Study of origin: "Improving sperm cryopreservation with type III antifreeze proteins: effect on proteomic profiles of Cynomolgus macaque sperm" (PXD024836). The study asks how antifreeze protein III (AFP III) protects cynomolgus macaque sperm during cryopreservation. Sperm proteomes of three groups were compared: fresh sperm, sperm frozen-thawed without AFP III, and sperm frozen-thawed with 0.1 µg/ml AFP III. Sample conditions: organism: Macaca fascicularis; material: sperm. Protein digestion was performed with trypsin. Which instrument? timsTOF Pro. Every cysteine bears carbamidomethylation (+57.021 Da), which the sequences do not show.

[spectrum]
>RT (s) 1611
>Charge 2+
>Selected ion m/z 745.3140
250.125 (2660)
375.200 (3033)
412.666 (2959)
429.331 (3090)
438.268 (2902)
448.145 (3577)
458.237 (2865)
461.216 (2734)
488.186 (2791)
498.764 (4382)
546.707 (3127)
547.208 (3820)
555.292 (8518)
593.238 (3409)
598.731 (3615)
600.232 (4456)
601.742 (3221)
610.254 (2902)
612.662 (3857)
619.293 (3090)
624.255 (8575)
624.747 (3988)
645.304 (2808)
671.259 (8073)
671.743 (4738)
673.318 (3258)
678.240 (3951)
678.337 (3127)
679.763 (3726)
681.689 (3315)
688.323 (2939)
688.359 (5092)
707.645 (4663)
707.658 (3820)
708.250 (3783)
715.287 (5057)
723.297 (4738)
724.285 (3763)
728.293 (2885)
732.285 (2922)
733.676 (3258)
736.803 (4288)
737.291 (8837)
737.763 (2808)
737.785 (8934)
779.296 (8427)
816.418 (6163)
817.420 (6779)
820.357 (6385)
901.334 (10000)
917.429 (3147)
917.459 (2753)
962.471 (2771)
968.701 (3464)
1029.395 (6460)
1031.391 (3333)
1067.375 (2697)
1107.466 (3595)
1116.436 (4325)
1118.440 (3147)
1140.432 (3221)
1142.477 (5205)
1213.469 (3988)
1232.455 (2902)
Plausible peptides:
- YSPHDWDQSNQL 99%
Theoretical neutral mass: 1488.6270 Da
Intensity explained: 17%
Cleavages seen: 6 of 11
Order not shown by the fragments: Y1-P3, H4-D5, W6-D7, N10-Q11
Peak annotations: [(1142.477, "y9"), (600.232, "b5"), (901.334, "b7"), (1029.395, "b8"), (1116.436, "b9"), (679.763, "b11++"), (671.259, "b11-NH3++"), (736.803, "precursor-NH3++")]